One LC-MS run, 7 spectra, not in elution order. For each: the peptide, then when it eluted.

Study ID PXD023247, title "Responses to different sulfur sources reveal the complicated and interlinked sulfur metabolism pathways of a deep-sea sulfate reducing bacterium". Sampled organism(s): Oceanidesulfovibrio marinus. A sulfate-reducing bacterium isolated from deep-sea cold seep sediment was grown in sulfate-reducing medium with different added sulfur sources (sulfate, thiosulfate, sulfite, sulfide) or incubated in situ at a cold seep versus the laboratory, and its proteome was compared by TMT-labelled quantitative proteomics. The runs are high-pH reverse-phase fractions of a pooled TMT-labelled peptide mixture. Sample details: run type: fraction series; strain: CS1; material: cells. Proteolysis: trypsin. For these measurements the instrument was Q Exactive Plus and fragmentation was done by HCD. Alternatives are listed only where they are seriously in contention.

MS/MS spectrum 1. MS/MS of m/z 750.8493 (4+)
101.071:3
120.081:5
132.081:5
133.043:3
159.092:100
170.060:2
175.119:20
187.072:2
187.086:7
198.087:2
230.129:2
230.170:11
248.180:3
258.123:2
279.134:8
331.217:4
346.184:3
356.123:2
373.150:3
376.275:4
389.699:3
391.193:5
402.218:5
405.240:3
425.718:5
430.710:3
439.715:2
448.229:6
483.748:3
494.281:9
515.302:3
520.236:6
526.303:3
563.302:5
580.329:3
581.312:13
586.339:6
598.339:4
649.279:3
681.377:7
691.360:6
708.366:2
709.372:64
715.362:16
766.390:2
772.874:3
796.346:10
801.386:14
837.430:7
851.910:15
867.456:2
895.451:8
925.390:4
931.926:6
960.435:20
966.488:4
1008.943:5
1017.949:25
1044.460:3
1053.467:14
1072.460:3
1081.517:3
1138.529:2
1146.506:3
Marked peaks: 175.119: y1, 391.193: y3, 520.236: y4, 649.279: y5, 796.346: y6, 925.390: y7, 1072.460: y8, 715.362: y9^2, 772.874: y10^2, 801.386: y11^2, 851.910: y12^2, 931.926: y13^2, 960.435: y14^2, 1017.949: y15^2, 1053.467: y16^2, 1146.506: y17^2, 331.217: b1, 494.281: b2, 581.312: b3, 709.372: b4, 895.451: b5, 966.488: b6, 1081.517: b7, 1138.529: b8, 1008.943: y15-H2O^2, 1044.460: y16-H2O^2, 563.302: b3-H2O, 691.360: b4-H2O, 681.377: a4, 867.456: a5, 187.072: internal AD, 230.129: internal WA-CO, 258.123: internal WA, 373.150: internal WAD, 101.071: imm(Q), 120.081: imm(F), 133.043: imm(C(cam)), 159.092: imm(W), 230.170: whole tag
Putative peptide: (+229.16)-TYSQWADGC(+57.02)TGDK(+229.16)FEFEETDR (0.99)
RT: 37.5 min

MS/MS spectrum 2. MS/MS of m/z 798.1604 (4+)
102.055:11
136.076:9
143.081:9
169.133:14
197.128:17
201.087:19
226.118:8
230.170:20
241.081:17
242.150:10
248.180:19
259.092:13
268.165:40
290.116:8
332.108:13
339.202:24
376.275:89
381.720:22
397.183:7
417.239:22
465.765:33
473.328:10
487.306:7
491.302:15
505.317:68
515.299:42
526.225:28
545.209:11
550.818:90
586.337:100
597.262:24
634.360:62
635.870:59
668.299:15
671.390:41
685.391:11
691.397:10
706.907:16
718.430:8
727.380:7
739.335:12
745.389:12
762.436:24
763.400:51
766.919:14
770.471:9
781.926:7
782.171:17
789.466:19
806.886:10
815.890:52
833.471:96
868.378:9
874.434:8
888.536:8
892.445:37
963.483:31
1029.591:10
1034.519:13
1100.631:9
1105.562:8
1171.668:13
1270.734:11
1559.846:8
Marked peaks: 376.275: y1, 505.317: y2, 634.360: y3, 763.400: y4, 892.445: y5, 963.483: y6, 1034.519: y7, 1105.562: y8, 815.890: y15^2, 691.397: b5, 762.436: b6, 833.471: b7, 1029.591: b9, 1100.631: b10, 1171.668: b11, 1270.734: b12, 1559.846: b15, 487.306: y2-H2O, 745.389: y4-H2O, 874.434: y5-H2O, 806.886: y15-H2O^2, 143.081: internal AA, 169.133: internal PV-CO, 197.128: internal PV, 201.087: internal EA, 226.118: internal PGA, 241.081: internal EE-H2O, 242.150: internal VAA, 259.092: internal EE, 268.165: internal APV, 290.116: internal AAM(+15.99), 339.202: internal AAPV, 397.183: internal PGAGGG, 102.055: imm(E), 230.170: whole tag
Putative peptide: (+229.16)-FGVSAAAPVAAVAAM(+15.99)PGAGGGEAAAEEEEK(+229.16) (0.99)
RT: 43.3 min

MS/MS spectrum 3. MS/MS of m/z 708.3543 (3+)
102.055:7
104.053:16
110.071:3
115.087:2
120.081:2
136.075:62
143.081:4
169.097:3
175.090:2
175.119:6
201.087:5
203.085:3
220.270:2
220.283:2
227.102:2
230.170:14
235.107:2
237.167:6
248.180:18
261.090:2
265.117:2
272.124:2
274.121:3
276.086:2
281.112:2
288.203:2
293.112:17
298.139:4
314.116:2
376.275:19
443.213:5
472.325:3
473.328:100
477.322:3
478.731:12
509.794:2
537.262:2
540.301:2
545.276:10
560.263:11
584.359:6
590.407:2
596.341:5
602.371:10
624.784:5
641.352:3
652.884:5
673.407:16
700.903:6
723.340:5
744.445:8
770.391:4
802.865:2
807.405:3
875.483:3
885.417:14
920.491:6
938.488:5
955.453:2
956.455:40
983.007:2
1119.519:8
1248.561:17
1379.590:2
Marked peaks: 376.275: y1, 473.328: y2, 237.167: y2^2, 602.371: y3, 673.407: y4, 744.445: y5, 875.483: y6, 540.301: b2, 641.352: b3, 770.391: b4, 885.417: b5, 956.455: b6, 1119.519: b7, 1248.561: b8, 1379.590: b9, 584.359: y3-H2O, 115.087: internal AA-CO, 143.081: internal AA, 175.090: internal MA-CO, 201.087: internal AE, 203.085: internal MA, 227.102: internal EP, 235.107: internal AY, 261.090: internal EM, 265.117: internal YE-CO, 272.124: internal AAE, 274.121: internal MAA, 293.112: internal YE, 298.139: internal AEP, 102.055: imm(E), 104.053: imm(M), 120.081: imm(F), 136.075: imm(Y), 230.170: whole tag
Putative peptide: (+229.16)-YFTEDAYEMAAEPK(+229.16) (0.99)
RT: 41.8 min

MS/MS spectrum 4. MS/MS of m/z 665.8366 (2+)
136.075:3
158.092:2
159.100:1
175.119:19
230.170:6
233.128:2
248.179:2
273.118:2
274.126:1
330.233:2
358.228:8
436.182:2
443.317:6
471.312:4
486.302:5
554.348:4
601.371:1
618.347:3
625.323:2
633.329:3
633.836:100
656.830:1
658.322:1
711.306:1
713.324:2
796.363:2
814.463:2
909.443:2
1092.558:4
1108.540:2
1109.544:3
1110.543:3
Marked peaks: 175.119: y1, 713.324: y5, 358.228: b1, 471.312: b2, 618.347: b3, 158.092: y1-NH3, 273.118: y2-NH3, 436.182: y3-NH3, 796.363: y6-CH4SO, 909.443: y7-CH4SO, 554.348: b3-CH4SO, 814.463: b5-CH4SO, 1092.558: b7-CH4SO, 330.233: a1, 443.317: a2, 633.836: precursor-CH4SO^2, 656.830: precursor-H2O^2, 136.075: imm(Y), 230.170: whole tag
Putative peptide: (+229.16)-QIM(+15.99)PYYDR (0.99)
RT: 21.6 min

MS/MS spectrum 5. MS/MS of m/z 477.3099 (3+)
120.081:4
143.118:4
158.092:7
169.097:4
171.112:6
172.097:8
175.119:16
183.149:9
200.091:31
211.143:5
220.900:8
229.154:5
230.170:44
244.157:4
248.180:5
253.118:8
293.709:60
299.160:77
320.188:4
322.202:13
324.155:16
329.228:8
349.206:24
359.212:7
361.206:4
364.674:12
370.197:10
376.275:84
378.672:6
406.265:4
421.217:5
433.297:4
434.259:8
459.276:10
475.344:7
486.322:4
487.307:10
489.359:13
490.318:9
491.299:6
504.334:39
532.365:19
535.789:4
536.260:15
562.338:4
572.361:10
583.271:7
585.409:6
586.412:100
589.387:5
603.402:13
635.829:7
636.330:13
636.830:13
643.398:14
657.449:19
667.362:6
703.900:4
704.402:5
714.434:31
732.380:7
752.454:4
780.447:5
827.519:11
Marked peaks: 376.275: y1, 504.334: y2, 603.402: y3, 486.322: y7^2, 459.276: b2, 572.361: b3, 643.398: b4, 714.434: b5, 827.519: b6, 487.307: y2-NH3, 244.157: y2-NH3^2, 230.170: whole tag
Putative peptide: (+229.16)-TQIAALVQK(+229.16) (0.99)
RT: 38.1 min

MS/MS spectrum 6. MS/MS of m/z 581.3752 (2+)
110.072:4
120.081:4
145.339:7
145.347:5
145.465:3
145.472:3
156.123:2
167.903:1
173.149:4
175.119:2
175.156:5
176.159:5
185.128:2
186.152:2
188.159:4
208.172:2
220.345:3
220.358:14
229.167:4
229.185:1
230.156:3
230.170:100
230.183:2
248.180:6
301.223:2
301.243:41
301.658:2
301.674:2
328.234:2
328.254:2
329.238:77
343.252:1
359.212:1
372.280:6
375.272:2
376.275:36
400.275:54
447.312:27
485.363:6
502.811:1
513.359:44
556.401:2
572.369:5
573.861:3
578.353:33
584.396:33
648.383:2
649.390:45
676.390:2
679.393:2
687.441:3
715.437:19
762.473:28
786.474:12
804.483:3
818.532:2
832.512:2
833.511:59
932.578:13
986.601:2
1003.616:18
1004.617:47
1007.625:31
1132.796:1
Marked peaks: 376.275: y1, 447.312: y2, 578.353: y3, 649.390: y4, 762.473: y5, 833.511: y6, 329.238: b1, 400.275: b2, 513.359: b3, 584.396: b4, 715.437: b5, 786.474: b6, 301.243: a1, 372.280: a2, 485.363: a3, 556.401: a4, 687.441: a5, 572.369: precursor-H2O^2, 185.128: internal AL, 230.170: whole tag
Putative peptide: (+229.16)-VALAMAK(+229.16) (0.99)
RT: 35.2 min

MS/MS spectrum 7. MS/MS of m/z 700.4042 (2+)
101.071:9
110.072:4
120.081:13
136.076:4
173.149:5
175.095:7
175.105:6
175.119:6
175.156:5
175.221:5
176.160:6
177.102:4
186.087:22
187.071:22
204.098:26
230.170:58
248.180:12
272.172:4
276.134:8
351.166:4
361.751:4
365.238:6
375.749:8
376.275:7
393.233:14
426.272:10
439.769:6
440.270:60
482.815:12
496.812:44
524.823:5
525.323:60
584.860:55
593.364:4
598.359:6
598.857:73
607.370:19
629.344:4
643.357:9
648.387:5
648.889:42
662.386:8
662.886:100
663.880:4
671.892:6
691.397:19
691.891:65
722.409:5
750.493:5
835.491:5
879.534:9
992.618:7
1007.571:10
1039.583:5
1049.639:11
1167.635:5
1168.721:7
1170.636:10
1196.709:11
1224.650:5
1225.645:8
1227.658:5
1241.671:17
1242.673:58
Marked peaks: 204.098: y2, 351.166: y3, 1007.571: y7, 393.233: b1, 750.493: b2, 879.534: b3, 992.618: b4, 496.812: b4^2, 1049.639: b5, 525.323: b5^2, 1196.709: b6, 598.857: b6^2, 662.886: b7^2, 186.087: y2-H2O, 187.071: y2-NH3, 365.238: a1, 691.397: precursor-H2O^2, 691.891: precursor-NH3^2, 276.134: internal FQ, 101.071: imm(Q), 120.081: imm(F), 136.076: imm(Y), 230.170: whole tag
Putative peptide: (+229.16)-YK(+229.16)ELGFQG (0.99)
RT: 32.6 min